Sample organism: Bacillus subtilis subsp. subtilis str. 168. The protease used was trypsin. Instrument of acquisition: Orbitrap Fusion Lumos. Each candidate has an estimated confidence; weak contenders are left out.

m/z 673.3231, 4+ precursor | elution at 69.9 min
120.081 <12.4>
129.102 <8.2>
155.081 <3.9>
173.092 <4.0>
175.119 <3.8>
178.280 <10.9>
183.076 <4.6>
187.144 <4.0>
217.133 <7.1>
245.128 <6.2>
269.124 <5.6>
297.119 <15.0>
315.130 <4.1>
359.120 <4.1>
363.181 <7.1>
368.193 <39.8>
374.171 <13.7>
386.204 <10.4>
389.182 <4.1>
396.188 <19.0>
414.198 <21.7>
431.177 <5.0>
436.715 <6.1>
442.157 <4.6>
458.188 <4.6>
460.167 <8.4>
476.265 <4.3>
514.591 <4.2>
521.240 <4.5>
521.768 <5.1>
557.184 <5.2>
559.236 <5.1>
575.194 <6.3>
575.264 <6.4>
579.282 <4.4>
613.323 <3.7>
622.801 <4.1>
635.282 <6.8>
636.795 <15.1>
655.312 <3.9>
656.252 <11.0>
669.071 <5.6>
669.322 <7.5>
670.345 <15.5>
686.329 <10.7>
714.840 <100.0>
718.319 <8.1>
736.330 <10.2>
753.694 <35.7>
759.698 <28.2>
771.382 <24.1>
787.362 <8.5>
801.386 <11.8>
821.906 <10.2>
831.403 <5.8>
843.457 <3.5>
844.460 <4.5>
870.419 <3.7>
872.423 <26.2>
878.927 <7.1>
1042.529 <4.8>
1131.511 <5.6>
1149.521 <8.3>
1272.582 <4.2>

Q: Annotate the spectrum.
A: imm. F = 120.081 | a2 = 173.092 | y1 = 175.119 | b2-H2O = 183.076 | int PF-CO = 217.133 | int PF = 245.128 | b4-H2O = 297.119 | b4 = 315.130 | y3 = 363.181 | int PFE = 374.171 | a5 = 386.204 | b5-H2O = 396.188 | b5 = 414.198 | y8++ = 436.715 | y4 = 476.265 | y15+++ = 514.591 | int PFEF = 521.240 | y10++ = 521.768 | y11++ = 579.282 | y5 = 613.323 | int PFEFN = 635.282 | y12++ = 636.795 | precursor-NH3++++ = 669.071 | precursor-NH3++++ isotope = 669.322 | y6 = 670.345 | y13++ = 686.329 | y14++ = 714.840 | int PFEFNT = 736.330 | y21+++ = 759.698 | y15++ = 771.382 | b8 = 787.362 | y7 = 801.386 | y16++ = 821.906 | y17-NH3++ = 870.419 | y8 = 872.423 | y17++ = 878.927 | y10 = 1042.529 | b11-H2O = 1131.511 | b11 = 1149.521 | y12 = 1272.582

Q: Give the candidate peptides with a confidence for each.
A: EAGGVPFEFNTIGVDDGIAMGHIGMR
Match probability: 0.99

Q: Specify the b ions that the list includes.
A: b4, b5, b8 and b11.

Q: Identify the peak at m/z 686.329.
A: The m/z 686.329 peak is y13++, meaning the last 13 residues (VDDGIAMGHIGMR), charge 2+.

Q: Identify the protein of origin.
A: Dihydroxy-acid dehydratase (ilvD, P51785), residues 66 to 91.

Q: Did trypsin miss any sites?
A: No.